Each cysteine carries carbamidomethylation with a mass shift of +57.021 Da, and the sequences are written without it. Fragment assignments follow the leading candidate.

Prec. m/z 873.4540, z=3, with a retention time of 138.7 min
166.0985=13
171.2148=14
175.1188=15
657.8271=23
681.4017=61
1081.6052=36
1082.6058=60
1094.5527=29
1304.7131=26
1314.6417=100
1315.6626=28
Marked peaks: 175.1188 [y(1)]; 1314.6417 [y(12)]; 657.8271 [y(12)++]; 681.4017 [b(7)]; 1094.5527 [b(12)]
Ranking:
* RAGVPTVPGSDGPLPEDEETALAIAR	60%

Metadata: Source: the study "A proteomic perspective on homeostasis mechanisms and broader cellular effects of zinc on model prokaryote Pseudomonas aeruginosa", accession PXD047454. This one is from Pseudomonas aeruginosa PAO1. Experimental condition: material: cells; medium: M9 minimal medium; time: 16 h (mid-log phase). Proteolysis: trypsin. Analysis was carried out on Q Exactive.